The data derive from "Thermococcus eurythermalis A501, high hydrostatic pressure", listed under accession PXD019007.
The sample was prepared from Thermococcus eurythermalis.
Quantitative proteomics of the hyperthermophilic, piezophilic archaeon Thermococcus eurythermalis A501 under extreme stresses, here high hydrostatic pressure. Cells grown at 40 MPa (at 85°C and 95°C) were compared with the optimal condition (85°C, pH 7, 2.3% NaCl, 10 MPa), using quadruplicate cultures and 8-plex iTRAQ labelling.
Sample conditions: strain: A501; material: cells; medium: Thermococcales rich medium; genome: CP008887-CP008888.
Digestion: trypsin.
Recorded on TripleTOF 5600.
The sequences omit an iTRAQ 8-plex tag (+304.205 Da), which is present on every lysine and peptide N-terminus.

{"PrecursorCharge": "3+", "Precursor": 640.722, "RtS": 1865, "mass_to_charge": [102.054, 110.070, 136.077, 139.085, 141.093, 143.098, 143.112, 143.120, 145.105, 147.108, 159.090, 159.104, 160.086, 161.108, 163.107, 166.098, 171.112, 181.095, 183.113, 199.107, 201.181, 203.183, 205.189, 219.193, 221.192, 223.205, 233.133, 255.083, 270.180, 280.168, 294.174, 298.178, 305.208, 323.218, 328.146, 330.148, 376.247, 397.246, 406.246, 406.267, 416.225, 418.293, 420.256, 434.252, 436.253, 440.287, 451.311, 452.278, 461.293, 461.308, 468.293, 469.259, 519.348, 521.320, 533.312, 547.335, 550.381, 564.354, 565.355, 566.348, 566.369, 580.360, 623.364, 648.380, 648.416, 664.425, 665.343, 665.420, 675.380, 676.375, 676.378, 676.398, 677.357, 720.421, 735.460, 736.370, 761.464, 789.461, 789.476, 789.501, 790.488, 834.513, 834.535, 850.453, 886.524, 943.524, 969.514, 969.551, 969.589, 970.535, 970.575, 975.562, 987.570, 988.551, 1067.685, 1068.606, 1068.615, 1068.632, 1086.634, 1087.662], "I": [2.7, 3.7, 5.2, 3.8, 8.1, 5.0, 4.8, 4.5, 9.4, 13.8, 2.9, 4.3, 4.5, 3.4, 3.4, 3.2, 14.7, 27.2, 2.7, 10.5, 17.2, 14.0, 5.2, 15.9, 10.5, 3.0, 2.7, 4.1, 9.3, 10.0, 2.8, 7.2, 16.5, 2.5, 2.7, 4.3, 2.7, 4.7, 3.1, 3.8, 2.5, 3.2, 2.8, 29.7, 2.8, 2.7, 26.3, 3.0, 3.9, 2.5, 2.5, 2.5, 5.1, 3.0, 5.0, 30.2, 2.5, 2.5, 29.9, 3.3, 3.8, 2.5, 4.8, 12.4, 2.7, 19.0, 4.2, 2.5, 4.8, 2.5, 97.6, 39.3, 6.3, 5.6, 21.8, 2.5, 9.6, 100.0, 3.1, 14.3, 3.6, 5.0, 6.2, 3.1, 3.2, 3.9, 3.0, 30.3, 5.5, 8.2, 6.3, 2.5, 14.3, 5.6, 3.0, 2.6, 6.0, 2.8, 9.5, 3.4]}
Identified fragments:
ion	m/z
y1 +K	451.311
y2 +N	565.355
y3 +V	664.425
y4 +A	735.460
y5 +V	834.535
y8^2 +PTV	566.348
b1 +E	434.252
b2 +L	547.335
b3 +E	676.378
b4 +I	789.461
b5 +P	886.524
b6 +T	987.570
b7 +V	1086.634
b6-18	969.551
b7-18	1068.632
a1	406.267
a2	519.348
a3	648.380
a4	761.464
internal-VA	171.112
internal-PT-18	181.095
internal-PT	199.107
internal-VVA	270.180
imm(E)	102.054
cleaved tag	305.208
Leading candidate: ELEIPTVVAVNK
How sure: 99%
Monoisotopic mass: 1919.1553 Da | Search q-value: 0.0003